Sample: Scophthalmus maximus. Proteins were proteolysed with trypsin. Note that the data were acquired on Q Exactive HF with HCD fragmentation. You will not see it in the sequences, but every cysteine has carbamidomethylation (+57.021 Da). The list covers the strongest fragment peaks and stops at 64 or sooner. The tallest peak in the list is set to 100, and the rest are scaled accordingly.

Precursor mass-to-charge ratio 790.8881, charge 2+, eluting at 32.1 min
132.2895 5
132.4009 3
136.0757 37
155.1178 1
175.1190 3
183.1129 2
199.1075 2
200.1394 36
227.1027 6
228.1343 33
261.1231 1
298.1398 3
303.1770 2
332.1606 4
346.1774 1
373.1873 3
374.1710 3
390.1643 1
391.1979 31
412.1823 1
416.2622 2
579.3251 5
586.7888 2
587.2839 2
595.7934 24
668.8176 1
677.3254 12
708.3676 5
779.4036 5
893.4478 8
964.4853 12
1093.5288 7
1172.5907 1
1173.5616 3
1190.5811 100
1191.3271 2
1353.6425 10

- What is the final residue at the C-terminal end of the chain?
  Arginine, R.

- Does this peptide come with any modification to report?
  None to report.

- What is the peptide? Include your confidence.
  NLYPEANAEYLQR, almost certain

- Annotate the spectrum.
  175.1190 (y_1), 303.1770 (y_2), 416.2622 (y_3), 579.3251 (y_4), 708.3676 (y_5), 779.4036 (y_6), 893.4478 (y_7), 964.4853 (y_8), 1093.5288 (y_9), 1190.5811 (y_10), 595.7934 (y_10²⁺), 1353.6425 (y_11), 677.3254 (y_11²⁺), 228.1343 (b_2), 391.1979 (b_3), 1173.5616 (y_10-NH3), 586.7888 (y_10-H2O²⁺), 587.2839 (y_10-NH3²⁺), 668.8176 (y_11-NH3²⁺), 373.1873 (b_3-H2O), 374.1710 (b_3-NH3), 200.1394 (a_2), 199.1075 (internal PE-CO), 227.1027 (internal PE), 261.1231 (internal YP), 298.1398 (internal PEA), 390.1643 (internal YPE), 412.1823 (internal PEAN), 136.0757 (Imm-Y)

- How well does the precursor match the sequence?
  The error is -0.9 ppm relative to the theoretical m/z of 790.8888.

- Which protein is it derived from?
  Putative metalloreductase STEAP4 (SMAX5B_011760, A0A2U9AYC5), residues 139 to 151 (shared; other genes: 1).

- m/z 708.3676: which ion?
  Assignment for m/z 708.3676: y_5, i.e. the last 5 residues (EYLQR), charge 1+.

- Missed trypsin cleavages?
  It has none.